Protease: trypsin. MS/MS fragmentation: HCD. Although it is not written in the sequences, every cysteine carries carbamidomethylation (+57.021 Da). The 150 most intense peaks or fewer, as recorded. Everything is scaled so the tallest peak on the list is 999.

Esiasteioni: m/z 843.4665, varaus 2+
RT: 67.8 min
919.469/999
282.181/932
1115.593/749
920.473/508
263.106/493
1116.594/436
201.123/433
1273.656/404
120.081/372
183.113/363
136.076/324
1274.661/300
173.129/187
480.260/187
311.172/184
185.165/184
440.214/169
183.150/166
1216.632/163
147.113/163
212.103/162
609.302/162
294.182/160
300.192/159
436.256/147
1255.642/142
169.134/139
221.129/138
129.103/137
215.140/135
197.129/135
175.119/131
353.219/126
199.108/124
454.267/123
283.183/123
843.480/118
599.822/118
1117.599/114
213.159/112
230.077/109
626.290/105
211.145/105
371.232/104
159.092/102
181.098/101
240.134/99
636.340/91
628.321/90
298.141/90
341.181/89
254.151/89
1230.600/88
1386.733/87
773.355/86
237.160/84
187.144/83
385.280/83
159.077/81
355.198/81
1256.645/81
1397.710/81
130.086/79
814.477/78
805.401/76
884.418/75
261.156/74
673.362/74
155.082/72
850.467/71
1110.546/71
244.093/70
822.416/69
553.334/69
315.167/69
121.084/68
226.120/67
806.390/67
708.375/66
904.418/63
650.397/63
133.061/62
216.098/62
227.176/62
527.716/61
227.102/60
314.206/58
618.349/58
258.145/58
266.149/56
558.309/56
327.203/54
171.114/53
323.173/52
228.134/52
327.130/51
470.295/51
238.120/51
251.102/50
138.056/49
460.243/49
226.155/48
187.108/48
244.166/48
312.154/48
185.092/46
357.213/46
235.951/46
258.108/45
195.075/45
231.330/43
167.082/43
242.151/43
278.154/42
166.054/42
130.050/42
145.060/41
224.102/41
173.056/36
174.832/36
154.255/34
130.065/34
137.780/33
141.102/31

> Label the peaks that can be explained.
| m/z | ion |
|---|---|
| 147.113 | y1 +K |
| 294.182 | y2 +F |
| 480.260 | y3 +W |
| 609.302 | y4 +E |
| 708.375 | y5 +V |
| 822.416 | y6 +N |
| 919.469 | y7 +P |
| 460.243 | y7^2 |
| 1115.593 | y9 +PV |
| 1216.632 | y10 +T |
| 1273.656 | y11 +G |
| 1386.733 | y12 +I |
| 201.123 | b2 +VT |
| 300.192 | b3 +V |
| 470.295 | b5 +IG |
| 129.103 | y1-18 |
| 130.086 | y1-17 |
| 805.401 | y6-17 |
| 599.822 | y10-18^2 |
| 1255.642 | y11-18 |
| 628.321 | y11-18^2 |
| 183.113 | b2-18 |
| 282.181 | b3-18 |
| 553.334 | b6-18 |
| 650.397 | b7-18 |
| 173.129 | a2 |
| 159.077 | int(GT) |
| 169.134 | int(PV-28) |
| 171.114 | int(IG) |
| 181.098 | int(TP-18) |
| 185.165 | int(VI-28) |
| 197.129 | int(PV) |
| 199.108 | int(TP) |
| 212.103 | int(PN) |
| 213.159 | int(VI) |
| 311.172 | int(VPN) |
| 314.206 | int(TVI) |
| 355.198 | int(GTPV) |
| 371.232 | int(TVIG) |
| 440.214 | int(PNVE) |
| 626.290 | int(PNVEW) |
| 636.340 | int(PVPNVE) |
| 120.081 | imm F |
| 159.092 | imm W |
| 121.084 | imm F 13C |
| 283.183 | b3-18 13C |
| 920.473 | y7 13C |
| 1116.594 | y9 13C |
| 1117.599 | y9 13C2 |
| 1256.645 | y11-18 13C |
| 1274.661 | y11 13C |

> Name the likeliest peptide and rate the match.
VTVIGTPVPNVEWFK - 99%